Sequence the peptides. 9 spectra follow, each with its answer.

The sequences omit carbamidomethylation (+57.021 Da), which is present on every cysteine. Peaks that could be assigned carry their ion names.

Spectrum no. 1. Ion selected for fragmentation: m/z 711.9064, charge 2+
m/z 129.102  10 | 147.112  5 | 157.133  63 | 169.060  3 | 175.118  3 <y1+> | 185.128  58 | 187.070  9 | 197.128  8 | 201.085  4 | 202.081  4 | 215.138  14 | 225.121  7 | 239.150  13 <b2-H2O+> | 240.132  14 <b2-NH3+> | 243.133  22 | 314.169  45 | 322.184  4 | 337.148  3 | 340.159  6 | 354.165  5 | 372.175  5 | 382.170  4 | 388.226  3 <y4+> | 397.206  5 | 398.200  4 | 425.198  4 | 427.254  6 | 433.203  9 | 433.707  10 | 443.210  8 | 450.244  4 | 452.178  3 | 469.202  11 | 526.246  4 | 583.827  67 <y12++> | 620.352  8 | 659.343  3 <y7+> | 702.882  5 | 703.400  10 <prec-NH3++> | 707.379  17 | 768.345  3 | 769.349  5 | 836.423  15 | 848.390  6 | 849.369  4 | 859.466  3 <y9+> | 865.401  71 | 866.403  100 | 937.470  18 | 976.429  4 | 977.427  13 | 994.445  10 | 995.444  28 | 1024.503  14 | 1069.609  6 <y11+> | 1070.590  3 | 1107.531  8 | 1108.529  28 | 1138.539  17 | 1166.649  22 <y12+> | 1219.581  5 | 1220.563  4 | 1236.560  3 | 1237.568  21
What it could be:
- QKPPLTVVGDVGGR (very likely)
Precursor error: -0.6 ppm | Protein match: Ribose-phosphate pyrophosphokinase N-terminal domain-containing protein (CELE_W04G3.5, Q23166) | Residues whose order the peaks leave open: Q1-K2, P4-L5, T6-V7, V8-D10, V11-G13

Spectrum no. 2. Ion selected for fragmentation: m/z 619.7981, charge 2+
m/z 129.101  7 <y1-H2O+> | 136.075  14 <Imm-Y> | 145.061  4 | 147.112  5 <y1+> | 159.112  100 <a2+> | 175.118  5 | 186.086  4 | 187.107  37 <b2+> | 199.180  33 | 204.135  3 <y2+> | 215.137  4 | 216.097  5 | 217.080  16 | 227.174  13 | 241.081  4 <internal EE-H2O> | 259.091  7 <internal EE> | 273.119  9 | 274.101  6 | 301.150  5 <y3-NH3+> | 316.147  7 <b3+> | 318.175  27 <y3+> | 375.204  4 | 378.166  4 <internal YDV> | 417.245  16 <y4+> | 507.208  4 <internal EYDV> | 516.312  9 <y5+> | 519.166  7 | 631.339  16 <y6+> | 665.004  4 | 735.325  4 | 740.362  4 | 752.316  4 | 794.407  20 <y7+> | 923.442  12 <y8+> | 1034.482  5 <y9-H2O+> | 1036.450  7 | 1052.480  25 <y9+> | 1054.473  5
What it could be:
- SVEEYDVVNGK (near certain)
Precursor error: -0.8 ppm | Protein match: BTB domain-containing protein (ivns-1, Q21854) | Residues whose order the peaks leave open: S1-V2

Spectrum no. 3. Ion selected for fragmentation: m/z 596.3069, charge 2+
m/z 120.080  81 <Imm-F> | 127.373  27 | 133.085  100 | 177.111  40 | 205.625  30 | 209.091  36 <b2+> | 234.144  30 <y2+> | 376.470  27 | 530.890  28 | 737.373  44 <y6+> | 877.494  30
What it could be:
- (-17.03)-QPVFENFLSK (very likely)
Precursor error: +1.7 ppm | Protein match: Peptide-N(4)-(N-acetyl-beta-glucosaminyl)asparagine amidase (png-1, Q9TW67) | Residues whose order the peaks leave open: Q1-P2, V3-F4, E5-L8, S9-K10

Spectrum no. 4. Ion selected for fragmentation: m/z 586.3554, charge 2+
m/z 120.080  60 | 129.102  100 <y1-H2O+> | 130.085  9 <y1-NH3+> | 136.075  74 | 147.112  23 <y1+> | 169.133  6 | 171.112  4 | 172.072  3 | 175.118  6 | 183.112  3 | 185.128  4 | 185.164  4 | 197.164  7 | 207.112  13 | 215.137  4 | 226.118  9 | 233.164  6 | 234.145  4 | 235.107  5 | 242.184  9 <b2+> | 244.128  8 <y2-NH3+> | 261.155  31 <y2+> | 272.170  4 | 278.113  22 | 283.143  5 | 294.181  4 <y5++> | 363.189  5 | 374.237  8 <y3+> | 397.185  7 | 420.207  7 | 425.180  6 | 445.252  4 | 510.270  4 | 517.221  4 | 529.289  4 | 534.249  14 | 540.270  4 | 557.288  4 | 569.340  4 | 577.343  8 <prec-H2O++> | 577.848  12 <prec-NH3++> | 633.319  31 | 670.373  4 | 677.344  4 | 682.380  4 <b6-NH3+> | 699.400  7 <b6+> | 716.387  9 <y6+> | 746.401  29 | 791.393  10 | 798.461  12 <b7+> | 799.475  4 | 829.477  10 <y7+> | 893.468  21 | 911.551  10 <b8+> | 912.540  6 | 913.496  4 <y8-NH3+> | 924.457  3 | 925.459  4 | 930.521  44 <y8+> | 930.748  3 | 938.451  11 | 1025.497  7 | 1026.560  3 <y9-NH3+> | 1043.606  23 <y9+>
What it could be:
- KLTLENVINK (near certain)
Precursor error: -0.8 ppm | Protein match: Piwi domain-containing protein (ppw-2, Q9N585) | Residues whose order the peaks leave open: none

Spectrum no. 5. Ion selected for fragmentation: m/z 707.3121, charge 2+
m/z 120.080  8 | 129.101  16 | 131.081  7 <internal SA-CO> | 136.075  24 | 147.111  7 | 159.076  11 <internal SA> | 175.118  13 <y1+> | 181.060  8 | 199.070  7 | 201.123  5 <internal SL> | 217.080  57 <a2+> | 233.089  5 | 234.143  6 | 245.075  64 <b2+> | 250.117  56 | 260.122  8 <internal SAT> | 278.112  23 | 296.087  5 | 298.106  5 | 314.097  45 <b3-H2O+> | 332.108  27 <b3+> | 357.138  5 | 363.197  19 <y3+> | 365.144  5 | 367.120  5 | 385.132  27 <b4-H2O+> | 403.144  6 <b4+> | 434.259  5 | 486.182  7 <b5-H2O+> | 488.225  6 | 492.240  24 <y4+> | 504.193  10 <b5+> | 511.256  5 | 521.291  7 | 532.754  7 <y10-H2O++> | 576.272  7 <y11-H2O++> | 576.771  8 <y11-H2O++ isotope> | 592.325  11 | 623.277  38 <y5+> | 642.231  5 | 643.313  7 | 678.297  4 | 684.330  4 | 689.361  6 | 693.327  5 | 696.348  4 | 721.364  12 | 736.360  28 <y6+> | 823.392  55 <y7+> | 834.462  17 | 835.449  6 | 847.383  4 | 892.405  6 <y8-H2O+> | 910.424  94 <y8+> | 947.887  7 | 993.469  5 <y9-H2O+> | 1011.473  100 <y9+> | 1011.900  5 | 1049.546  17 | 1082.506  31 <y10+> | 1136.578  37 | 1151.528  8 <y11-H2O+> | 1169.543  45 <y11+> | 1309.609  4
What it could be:
- DESATSSLMESTR (near certain)
Precursor error: +0.5 ppm | Protein match: HTH OST-type domain-containing protein (lotr-1, A5Z2T6) | Residues whose order the peaks leave open: D1-E2, S11-T12

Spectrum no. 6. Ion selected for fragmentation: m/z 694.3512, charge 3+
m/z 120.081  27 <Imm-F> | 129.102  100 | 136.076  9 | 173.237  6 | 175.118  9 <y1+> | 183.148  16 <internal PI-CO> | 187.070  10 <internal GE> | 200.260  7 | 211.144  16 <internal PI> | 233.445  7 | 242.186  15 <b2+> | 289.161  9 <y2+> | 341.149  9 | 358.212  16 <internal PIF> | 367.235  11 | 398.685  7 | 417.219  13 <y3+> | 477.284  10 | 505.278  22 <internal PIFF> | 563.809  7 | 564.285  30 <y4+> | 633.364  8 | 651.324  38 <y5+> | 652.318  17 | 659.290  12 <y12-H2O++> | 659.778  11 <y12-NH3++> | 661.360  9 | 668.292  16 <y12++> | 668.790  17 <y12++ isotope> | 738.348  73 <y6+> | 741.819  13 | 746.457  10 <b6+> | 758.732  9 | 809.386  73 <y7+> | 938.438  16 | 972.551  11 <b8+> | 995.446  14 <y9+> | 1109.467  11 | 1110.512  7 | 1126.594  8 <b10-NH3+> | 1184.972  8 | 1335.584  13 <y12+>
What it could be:
- IKPIFFPENGEASSFQNR (near certain)
Precursor error: -2.9 ppm | Protein match: M-phase inducer phosphatase cdc-25.1 (cdc-25.1, O44552) | Residues whose order the peaks leave open: I1-K2, P3-F6, P7-E8, G10-E11

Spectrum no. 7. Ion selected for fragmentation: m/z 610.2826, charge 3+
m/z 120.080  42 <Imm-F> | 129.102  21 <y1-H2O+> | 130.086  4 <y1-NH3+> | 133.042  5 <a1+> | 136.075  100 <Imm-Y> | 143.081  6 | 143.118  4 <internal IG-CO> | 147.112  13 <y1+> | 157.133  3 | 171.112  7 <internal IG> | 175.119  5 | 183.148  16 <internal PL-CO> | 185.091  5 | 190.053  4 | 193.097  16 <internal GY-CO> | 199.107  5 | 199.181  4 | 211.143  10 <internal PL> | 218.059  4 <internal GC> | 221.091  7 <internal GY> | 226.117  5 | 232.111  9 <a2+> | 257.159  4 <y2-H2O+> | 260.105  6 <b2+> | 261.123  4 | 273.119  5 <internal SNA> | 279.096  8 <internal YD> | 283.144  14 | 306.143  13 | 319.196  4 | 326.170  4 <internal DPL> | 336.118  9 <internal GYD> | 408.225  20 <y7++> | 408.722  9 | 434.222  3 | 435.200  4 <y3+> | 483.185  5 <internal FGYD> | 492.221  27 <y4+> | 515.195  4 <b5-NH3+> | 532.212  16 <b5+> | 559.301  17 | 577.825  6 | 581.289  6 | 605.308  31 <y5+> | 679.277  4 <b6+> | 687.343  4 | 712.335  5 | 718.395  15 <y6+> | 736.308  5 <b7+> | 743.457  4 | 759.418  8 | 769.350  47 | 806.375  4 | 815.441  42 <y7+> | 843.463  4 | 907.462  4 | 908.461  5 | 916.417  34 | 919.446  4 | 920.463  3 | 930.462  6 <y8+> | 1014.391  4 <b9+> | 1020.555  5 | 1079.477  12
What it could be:
- CVSNAFGYDPLIGCQK (near certain)
Precursor error: -1.3 ppm | Protein match: Laminin-like protein epi-1 (epi-1, Q21313) | Residues whose order the peaks leave open: C1-V2, S3-A5, C14-Q15

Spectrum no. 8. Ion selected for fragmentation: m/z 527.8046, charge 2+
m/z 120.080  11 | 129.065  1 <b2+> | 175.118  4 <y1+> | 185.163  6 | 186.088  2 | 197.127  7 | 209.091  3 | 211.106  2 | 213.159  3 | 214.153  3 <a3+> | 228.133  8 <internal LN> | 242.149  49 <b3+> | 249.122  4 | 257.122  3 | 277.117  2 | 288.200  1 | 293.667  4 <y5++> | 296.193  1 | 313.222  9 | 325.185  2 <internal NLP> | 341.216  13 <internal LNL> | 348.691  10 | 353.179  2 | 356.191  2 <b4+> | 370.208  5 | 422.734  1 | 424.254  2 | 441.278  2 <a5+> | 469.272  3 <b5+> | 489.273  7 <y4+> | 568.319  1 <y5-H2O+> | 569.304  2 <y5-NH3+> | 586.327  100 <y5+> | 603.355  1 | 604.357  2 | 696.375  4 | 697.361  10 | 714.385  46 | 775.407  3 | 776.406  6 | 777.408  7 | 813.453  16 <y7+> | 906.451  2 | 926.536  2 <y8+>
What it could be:
- AGLNLPAKDR (near certain)
Precursor error: +1.5 ppm | Protein match: ATP-dependent RNA helicase cgh-1 (cgh-1, Q95YF3) | Residues whose order the peaks leave open: A1-G2, A7-D9

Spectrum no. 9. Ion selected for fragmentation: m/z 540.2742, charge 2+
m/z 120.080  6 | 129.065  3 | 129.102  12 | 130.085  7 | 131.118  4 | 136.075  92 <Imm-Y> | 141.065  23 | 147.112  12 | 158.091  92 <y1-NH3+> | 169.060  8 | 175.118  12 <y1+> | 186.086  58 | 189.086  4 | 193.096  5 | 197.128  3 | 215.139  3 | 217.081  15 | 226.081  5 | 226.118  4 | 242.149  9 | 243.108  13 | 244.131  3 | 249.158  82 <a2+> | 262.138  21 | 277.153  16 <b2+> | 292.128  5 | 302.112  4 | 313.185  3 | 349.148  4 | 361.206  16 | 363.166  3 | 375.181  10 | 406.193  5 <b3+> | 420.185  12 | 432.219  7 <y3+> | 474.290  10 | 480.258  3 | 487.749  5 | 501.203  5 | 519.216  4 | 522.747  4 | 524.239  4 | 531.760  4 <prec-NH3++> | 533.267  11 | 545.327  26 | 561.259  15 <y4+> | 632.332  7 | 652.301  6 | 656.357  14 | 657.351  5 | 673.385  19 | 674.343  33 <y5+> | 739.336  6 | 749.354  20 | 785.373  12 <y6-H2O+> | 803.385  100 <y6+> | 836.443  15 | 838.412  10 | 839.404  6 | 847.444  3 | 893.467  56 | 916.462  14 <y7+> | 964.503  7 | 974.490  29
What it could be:
- YIELEQER (near certain)
Precursor error: +4.0 ppm | Protein match: Phosphatidylinositol-binding clathrin assembly protein unc-11 (unc-11, Q9XZI6) | Residues whose order the peaks leave open: Q6-E7

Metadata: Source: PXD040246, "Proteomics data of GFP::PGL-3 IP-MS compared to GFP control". Organism of origin: Caenorhabditis elegans. The sample: material: embryos; treatment: heat stress (26 °C); extract: GFP-Trap immunoprecipitation. Digestion of the proteins employed trypsin. MS2 spectra: HCD, acquired on Orbitrap Exploris 480.